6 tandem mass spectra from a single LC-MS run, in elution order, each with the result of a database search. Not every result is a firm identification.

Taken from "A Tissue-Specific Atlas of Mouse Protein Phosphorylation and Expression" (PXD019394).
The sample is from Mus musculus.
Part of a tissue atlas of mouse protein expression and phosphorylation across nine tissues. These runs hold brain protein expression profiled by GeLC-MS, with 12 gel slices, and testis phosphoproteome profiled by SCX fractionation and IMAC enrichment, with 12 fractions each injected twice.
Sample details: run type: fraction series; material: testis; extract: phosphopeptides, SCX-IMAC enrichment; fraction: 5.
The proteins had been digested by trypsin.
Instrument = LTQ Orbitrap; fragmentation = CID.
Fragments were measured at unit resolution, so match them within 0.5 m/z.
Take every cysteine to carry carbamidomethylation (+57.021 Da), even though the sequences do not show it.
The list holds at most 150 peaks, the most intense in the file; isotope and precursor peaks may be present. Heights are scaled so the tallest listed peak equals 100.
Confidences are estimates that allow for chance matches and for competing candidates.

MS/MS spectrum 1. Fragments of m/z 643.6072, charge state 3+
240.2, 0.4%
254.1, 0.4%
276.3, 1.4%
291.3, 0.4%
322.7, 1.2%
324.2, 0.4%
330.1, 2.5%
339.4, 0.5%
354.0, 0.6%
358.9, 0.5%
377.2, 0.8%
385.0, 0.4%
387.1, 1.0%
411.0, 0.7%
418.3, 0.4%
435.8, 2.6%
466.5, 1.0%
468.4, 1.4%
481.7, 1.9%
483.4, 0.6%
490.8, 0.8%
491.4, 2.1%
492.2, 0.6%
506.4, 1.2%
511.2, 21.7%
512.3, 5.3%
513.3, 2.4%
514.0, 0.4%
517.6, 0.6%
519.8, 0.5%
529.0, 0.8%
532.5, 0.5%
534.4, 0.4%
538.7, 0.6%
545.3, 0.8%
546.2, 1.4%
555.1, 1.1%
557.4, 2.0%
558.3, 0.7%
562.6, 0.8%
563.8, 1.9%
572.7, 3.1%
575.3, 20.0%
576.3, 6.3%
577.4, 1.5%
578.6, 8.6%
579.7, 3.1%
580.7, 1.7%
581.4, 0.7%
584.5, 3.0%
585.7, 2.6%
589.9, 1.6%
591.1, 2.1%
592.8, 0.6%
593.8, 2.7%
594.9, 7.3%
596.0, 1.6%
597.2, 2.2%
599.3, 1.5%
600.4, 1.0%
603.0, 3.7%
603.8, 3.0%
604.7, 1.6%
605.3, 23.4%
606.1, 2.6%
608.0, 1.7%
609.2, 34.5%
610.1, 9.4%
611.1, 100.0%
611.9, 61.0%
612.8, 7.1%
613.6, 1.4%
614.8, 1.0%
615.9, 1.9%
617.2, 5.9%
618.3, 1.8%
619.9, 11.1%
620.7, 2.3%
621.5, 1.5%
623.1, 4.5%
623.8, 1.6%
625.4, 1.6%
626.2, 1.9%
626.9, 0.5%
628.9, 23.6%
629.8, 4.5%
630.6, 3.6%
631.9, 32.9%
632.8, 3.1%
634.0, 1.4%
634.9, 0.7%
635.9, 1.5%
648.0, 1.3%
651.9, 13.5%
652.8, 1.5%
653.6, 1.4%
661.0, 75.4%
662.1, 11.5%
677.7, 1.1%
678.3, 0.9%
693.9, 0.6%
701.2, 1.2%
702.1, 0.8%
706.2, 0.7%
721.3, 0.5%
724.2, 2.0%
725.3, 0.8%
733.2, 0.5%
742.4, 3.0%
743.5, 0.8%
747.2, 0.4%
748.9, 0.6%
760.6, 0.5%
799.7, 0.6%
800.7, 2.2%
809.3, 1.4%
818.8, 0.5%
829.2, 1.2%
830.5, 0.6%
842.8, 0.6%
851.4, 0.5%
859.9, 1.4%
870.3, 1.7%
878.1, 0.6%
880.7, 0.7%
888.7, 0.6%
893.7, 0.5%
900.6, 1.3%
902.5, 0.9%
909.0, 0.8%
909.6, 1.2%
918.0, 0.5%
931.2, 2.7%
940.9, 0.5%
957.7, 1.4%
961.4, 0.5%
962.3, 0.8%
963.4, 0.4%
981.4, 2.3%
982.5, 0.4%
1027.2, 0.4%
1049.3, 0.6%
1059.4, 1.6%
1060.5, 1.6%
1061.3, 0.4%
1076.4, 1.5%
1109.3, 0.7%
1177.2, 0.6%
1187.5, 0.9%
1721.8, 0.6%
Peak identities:
m/z 575.3: y5
m/z 742.4: y6 +S(ph)
m/z 435.8: y7(2+) +K
m/z 661.0: y11(2+)
m/z 609.2: b4
m/z 931.2: b7 +PPQ
m/z 557.4: y5-H2O
m/z 981.4: y8-NH3
m/z 651.9: y11-H2O(2+)
m/z 511.2: b4-H3PO4
m/z 591.1: b4-H2O
m/z 628.9: b10-H3PO4(2+)
m/z 611.1: precursor-H3PO4(3+)
m/z 512.3: b4-H3PO4+i
m/z 558.3: y5-H2O+i
m/z 576.3: y5+i
m/z 610.1: b4+i
m/z 743.5: y6+i
m/z 982.5: y8-NH3+i
Best candidate: (pyro)-QCRT(ph)PPQQKS(ph)PTTTR
Probability: 99%
Chemical formula: C72H123N25O31P2S
Precursor mass error: -0.8 ppm
Protein: DENN domain-containing protein 5B (Dennd5b, A2RSQ0)
Neutral mass: 1927.800 Da
Order not fixed by the main ion series: Q1-T4, P5-Q7, P11-R15

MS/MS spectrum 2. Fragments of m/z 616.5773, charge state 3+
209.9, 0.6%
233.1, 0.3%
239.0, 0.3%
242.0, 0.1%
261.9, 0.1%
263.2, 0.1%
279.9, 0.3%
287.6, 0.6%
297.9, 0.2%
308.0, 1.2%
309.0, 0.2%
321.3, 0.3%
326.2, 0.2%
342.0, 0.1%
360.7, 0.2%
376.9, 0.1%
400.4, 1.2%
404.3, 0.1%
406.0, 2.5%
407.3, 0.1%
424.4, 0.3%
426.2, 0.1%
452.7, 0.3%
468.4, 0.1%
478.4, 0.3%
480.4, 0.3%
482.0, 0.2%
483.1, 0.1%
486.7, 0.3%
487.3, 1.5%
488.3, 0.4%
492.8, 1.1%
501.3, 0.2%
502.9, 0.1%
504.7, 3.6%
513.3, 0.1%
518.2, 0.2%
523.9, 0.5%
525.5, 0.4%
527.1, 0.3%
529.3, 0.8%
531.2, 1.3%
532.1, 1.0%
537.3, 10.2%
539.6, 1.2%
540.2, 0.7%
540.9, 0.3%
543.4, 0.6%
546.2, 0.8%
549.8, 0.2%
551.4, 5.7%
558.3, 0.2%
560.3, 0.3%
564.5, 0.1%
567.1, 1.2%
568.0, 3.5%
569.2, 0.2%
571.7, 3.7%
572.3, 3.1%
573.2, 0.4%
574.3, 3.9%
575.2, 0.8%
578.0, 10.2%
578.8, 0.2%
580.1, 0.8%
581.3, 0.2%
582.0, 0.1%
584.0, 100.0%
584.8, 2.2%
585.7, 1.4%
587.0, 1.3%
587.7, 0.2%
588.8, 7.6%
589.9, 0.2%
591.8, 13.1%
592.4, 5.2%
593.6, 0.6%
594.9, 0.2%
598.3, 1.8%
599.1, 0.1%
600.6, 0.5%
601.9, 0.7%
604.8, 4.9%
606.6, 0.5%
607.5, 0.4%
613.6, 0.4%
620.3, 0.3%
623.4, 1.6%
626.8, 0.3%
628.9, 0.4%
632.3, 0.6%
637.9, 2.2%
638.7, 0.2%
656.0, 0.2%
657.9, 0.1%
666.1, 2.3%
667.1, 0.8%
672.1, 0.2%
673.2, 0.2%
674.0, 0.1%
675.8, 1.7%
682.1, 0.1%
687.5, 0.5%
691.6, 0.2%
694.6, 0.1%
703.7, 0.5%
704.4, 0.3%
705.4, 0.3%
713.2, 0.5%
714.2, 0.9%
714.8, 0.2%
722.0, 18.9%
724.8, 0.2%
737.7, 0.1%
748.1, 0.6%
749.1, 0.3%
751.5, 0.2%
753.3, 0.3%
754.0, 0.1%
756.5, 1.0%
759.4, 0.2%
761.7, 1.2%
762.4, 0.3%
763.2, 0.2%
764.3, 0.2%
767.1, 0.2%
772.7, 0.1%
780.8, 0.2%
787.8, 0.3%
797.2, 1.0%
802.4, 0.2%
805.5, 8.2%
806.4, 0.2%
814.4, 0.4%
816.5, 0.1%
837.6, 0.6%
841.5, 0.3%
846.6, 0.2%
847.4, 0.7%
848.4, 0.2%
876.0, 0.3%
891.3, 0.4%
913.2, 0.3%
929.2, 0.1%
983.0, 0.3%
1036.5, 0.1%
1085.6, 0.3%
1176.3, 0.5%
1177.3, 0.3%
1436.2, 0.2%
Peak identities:
m/z 574.3: y5
m/z 591.8: y10(2+)
m/z 722.0: y12(2+) +PY
m/z 805.5: y13(2+) +S(ph)
m/z 537.3: y13(3+)
m/z 406.0: b3 +S(ph)AS(ph)
m/z 666.1: b5 +PY
m/z 637.9: b10(2+)
m/z 504.7: y13-H3PO4(3+)
m/z 568.0: b5-H3PO4
m/z 572.3: b9-H2O(2+)
m/z 588.8: b10-H3PO4(2+)
m/z 584.0: precursor-H3PO4(3+)
m/z 575.2: y5+i
m/z 667.1: b5+i
Best candidate: S(ph)AS(ph)PYPTHCLSSPQR
Probability: 98%
Chemical formula: C71H112N22O30P2S
Precursor mass error: -0.5 ppm
Protein: Zinc finger CCCH domain-containing protein 13 (Zc3h13, E9Q784)
Neutral mass: 1846.710 Da
Order not fixed by the main ion series: S1-A2, P4-Y5, P6-L10, S11-R15

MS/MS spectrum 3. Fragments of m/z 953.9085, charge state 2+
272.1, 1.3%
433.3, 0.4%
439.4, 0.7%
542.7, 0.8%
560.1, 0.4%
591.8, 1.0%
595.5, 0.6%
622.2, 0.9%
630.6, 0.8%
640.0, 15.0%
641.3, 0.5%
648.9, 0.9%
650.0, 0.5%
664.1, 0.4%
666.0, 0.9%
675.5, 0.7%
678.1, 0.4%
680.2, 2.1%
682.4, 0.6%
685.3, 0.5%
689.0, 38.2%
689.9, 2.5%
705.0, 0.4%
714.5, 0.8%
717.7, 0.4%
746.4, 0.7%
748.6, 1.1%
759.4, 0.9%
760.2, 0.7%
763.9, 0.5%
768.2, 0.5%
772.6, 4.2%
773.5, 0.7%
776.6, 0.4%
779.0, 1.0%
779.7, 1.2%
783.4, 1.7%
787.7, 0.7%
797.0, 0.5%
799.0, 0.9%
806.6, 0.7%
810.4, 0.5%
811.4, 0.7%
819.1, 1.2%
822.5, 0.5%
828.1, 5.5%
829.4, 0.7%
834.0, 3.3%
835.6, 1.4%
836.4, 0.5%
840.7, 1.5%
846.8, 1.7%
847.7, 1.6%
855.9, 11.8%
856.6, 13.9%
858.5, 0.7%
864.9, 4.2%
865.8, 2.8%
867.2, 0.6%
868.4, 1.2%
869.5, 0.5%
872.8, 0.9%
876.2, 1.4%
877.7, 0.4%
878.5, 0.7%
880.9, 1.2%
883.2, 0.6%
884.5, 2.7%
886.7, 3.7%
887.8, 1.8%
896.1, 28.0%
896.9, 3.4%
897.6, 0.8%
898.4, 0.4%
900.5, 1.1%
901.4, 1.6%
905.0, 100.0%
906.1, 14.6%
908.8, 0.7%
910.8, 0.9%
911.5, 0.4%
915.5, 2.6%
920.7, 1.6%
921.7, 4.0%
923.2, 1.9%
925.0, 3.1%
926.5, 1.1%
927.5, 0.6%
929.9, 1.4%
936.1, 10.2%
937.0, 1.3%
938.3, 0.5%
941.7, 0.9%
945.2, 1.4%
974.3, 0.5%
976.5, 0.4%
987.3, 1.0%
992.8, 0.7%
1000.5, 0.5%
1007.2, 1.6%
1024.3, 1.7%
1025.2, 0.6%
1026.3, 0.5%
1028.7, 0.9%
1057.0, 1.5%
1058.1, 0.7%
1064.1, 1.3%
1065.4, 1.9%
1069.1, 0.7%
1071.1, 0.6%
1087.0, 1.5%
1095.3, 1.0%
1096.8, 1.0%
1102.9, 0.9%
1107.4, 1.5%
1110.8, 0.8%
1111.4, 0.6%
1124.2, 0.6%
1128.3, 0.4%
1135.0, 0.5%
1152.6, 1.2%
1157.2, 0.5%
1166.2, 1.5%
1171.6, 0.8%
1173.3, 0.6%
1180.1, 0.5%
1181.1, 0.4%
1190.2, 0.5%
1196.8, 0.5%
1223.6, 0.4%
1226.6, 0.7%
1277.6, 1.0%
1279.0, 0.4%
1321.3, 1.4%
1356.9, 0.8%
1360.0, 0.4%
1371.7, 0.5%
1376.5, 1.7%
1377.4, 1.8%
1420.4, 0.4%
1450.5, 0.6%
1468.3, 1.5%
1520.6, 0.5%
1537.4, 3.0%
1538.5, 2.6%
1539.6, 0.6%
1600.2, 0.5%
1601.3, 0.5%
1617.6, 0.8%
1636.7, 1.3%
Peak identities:
m/z 689.0: y12(2+)
m/z 772.6: y13(2+) +S(ph)
m/z 640.0: y12-H3PO4(2+)
m/z 828.1: y14-H2O(2+)
m/z 1537.4: b14-H3PO4
m/z 905.0: precursor-H3PO4(2+)
m/z 1538.5: b14-H3PO4+i
Best candidate: FSES(ph)PPSALQTSRS(ph)PR
Probability: 75%
Other possibilities: FSES(ph)PPSALQTS(ph)RSPR (10%); FSES(ph)PPSALQT(ph)SRSPR (5%)
Protein: NKAP-like protein (Nkapl, Q5SZT7)
Neutral mass: 1905.802 Da

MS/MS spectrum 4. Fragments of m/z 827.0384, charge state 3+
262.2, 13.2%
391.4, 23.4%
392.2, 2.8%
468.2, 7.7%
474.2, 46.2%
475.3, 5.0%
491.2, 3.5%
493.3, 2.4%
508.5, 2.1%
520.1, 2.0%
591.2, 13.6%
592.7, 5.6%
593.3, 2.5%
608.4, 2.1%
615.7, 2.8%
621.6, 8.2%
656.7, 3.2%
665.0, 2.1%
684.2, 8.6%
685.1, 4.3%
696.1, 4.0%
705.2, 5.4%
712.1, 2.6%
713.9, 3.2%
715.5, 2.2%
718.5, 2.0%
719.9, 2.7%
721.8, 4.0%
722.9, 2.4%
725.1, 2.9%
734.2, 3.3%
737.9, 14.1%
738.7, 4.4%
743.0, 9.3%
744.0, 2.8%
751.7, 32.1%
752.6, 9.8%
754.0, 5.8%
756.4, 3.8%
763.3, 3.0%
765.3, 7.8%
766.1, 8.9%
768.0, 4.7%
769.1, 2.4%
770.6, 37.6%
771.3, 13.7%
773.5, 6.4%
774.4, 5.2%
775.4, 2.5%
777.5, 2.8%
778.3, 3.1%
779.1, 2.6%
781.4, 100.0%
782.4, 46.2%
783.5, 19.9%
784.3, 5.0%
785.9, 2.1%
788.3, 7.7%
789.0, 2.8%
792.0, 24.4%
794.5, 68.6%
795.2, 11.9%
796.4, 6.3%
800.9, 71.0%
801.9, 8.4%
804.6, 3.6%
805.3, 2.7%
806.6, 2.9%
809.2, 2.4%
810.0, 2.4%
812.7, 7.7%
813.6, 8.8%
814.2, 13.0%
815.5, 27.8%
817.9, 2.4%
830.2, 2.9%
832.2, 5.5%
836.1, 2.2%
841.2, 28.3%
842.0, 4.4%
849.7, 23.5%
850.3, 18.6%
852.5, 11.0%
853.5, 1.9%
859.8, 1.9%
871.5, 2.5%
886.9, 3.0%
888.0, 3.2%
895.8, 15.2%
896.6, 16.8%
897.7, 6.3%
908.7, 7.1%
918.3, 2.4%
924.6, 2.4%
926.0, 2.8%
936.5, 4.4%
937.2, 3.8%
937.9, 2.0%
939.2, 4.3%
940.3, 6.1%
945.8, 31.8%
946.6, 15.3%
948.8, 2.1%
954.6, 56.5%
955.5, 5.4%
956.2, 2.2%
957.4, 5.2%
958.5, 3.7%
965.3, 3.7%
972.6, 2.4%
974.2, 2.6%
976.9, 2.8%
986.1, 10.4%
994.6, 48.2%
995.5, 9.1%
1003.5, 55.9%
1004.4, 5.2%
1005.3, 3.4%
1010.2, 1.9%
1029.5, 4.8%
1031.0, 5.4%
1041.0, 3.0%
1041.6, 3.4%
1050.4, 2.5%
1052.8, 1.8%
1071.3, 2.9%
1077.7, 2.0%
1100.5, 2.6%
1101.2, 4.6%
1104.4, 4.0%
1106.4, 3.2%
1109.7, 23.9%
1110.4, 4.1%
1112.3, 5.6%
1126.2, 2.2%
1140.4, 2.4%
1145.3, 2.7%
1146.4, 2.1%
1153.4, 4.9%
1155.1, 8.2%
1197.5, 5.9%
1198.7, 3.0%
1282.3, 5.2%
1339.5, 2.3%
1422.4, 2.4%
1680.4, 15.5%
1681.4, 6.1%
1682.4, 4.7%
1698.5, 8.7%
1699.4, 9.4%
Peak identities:
m/z 262.2: y2 +SR
m/z 474.2: y4 +PD
m/z 781.4: y7 +PPI
m/z 391.4: y7(2+)
m/z 852.5: y8 +A
m/z 1140.4: y11 +SNS
m/z 1197.5: y12 +G
m/z 895.8: y19(2+)
m/z 1112.3: b10
m/z 1339.5: b13 +GLG
m/z 770.6: b15(2+) +SN
m/z 814.2: b16(2+) +S
m/z 1698.5: b17 +A
m/z 850.3: b17(2+)
m/z 1003.5: b20(2+) +PPI
m/z 986.1: y21-H3PO4(2+)
m/z 591.2: b5-H3PO4
m/z 621.6: b13-H3PO4(2+)
m/z 665.0: b14-H3PO4(2+)
m/z 721.8: b15-H3PO4(2+)
m/z 800.9: b17-H3PO4(2+)
m/z 954.6: b20-H3PO4(2+)
m/z 994.6: b20-H2O(2+)
m/z 684.2: y6 or y14(2+)
m/z 1109.7: b22(2+) or y22-H2O(2+)
m/z 794.5: precursor-H3PO4(3+)
m/z 475.3: y4+i
m/z 782.4: y7+i
m/z 853.5: y8+i
m/z 1198.7: y12+i
m/z 1699.4: b17+i
Best candidate: SRS(ph)PT(ph)PPSAAGLGSNSAPPIPDSR
Probability: 50%
Other possibilities: S(ph)RS(ph)PTPPSAAGLGSNSAPPIPDSR (25%); S(ph)RSPT(ph)PPSAAGLGSNSAPPIPDSR (10%); SRS(ph)PTPPS(ph)AAGLGSNSAPPIPDSR (5%)
Protein: Calcium homeostasis endoplasmic reticulum protein (Cherp, Q8CGZ0)
Neutral mass: 2478.093 Da

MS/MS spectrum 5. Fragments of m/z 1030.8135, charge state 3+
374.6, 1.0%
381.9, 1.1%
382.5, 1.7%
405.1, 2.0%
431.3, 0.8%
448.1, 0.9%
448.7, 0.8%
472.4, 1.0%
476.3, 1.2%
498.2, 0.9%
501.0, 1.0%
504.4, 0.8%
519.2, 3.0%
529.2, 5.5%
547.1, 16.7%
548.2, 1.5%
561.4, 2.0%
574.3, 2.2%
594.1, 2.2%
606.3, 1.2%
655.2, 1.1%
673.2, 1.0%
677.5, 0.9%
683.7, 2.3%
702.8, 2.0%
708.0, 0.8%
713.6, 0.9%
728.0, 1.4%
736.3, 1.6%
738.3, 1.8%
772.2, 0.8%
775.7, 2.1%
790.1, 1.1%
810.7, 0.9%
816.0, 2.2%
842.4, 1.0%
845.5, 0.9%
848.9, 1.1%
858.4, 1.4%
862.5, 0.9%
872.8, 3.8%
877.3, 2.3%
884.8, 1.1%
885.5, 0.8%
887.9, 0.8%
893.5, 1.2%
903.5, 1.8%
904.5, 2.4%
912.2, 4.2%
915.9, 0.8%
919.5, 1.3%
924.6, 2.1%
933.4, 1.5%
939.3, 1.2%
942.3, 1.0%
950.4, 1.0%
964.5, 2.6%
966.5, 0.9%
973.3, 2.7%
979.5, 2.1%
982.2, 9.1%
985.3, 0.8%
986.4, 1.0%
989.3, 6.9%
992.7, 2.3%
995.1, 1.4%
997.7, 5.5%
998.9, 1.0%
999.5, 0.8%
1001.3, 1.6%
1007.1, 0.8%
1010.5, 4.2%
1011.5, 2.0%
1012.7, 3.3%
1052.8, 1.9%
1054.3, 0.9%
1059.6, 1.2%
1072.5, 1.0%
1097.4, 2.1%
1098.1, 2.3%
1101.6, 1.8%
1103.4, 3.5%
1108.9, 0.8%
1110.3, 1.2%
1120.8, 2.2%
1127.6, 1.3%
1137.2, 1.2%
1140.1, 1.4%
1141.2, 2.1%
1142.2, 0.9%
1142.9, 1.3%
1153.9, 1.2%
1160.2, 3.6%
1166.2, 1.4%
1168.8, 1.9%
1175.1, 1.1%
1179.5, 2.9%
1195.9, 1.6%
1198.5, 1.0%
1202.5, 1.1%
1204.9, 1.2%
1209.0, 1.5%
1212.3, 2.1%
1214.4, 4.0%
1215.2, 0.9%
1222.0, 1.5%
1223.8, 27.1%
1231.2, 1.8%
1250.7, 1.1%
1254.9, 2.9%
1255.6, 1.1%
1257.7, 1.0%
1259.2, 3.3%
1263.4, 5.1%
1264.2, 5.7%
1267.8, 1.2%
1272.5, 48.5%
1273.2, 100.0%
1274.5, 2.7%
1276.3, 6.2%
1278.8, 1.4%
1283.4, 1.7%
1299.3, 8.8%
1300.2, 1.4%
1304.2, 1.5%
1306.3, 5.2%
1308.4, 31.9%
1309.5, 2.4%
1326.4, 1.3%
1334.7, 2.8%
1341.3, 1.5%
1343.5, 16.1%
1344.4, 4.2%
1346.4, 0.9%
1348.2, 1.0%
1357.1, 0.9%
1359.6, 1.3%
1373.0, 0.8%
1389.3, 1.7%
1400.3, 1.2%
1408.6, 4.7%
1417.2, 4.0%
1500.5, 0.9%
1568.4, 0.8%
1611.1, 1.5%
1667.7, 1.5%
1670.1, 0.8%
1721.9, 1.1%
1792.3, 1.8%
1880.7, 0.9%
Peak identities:
m/z 877.3: y7
m/z 1103.4: y21(2+)
m/z 1160.2: y22(2+) +L
m/z 1272.5: y25(2+) +PGA
m/z 1308.4: y26(2+) +A
m/z 1343.5: y27(2+) +A
m/z 1417.2: y28(2+) +F
m/z 547.1: b6
m/z 1259.2: y26-H3PO4(2+)
m/z 1299.3: y26-H2O(2+)
m/z 1334.7: y27-H2O(2+)
m/z 529.2: b6-H2O
m/z 519.2: a6
m/z 982.2: y19(2+) or y29-H2O(3+)
m/z 1223.8: y25-H3PO4(2+) or y24(2+)
m/z 548.2: b6+i
Best candidate: AGEFAAPGALELSAATASASQAKLS(ph)PSSS(ph)PR
Probability: 40%
Other possibilities: AGEFAAPGALELSAATASASQAKLSPSS(ph)S(ph)PR (15%); AGEFAAPGALELSAATASASQAKLSPS(ph)SS(ph)PR (10%); AGEFAAPGALELSAATASASQAKLS(ph)PSS(ph)SPR (10%)
Neutral mass: 3089.419 Da

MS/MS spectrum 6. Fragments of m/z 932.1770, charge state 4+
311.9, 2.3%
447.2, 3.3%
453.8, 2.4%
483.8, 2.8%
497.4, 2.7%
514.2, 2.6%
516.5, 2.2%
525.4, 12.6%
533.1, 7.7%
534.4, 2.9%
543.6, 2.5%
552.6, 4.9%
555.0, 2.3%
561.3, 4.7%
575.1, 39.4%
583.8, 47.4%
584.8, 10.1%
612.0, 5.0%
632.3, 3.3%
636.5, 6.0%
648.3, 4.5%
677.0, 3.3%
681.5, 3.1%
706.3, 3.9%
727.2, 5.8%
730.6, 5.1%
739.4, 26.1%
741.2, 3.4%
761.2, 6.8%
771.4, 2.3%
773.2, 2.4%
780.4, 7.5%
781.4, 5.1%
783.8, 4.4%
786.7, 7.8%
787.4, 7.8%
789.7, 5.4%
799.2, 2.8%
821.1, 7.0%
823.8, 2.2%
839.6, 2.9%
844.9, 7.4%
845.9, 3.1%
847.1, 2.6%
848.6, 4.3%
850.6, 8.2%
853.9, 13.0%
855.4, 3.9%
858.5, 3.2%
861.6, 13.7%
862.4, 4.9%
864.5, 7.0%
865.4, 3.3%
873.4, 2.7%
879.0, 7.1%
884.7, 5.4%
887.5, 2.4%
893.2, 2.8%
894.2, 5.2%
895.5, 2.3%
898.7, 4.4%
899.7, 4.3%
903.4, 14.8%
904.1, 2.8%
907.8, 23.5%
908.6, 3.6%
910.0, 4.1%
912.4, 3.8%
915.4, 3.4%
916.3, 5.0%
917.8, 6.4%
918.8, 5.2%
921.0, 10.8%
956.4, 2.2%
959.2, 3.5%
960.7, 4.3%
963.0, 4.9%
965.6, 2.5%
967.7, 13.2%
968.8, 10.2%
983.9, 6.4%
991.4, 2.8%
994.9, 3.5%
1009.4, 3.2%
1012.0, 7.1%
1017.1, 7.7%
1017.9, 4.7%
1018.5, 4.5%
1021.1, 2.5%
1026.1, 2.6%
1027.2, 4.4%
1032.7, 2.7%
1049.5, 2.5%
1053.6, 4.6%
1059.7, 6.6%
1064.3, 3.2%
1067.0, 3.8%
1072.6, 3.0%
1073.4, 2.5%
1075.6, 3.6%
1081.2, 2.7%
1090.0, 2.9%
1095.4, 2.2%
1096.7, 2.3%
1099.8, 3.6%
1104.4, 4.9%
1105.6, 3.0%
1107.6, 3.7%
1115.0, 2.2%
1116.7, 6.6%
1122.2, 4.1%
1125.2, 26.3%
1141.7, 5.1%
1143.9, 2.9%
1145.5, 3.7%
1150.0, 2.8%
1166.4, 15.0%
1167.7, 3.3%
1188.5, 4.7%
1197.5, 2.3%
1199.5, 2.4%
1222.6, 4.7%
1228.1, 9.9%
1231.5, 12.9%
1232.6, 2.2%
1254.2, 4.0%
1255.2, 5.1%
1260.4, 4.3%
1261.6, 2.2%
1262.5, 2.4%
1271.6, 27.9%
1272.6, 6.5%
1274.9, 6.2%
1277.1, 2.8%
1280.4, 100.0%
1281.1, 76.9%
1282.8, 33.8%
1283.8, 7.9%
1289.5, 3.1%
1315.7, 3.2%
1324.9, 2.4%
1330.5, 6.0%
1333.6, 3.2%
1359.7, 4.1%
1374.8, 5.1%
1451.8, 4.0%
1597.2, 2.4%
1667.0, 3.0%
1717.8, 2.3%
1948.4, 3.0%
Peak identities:
m/z 533.1: y4
m/z 648.3: y5 +D
m/z 894.2: y7 +DM
m/z 1104.4: y9 +PI
m/z 1271.6: y10 +S(ph)
m/z 1280.4: y22(2+)
m/z 497.4: b5
m/z 1166.4: b11
m/z 583.8: b11(2+)
m/z 739.4: b14(2+) +PDV
m/z 1228.1: b23(2+)
m/z 1231.5: y22-H3PO4(2+)
m/z 525.4: b10-H2O(2+)
m/z 575.1: b11-H2O(2+)
m/z 1262.5: b24-H3PO4(2+)
m/z 1125.2: y19(2+) or y20-H3PO4(2+)
m/z 907.8: precursor-H3PO4(4+)
m/z 1272.6: y10+i
Best candidate: LAALKDEPQTVPDVPSFGDS(ph)PPLS(ph)PIDMDTQER
Probability: 95%
Chemical formula: C155H247N39O61P2S
Precursor mass error: +4.5 ppm
Protein: Transcription factor JunD (Jund, P15066)
Neutral mass: 3724.679 Da
Order not fixed by the main ion series: L1-K5, D6-V11, P12-V14, P15-L23, P25-I26, D27-M28, T30-R33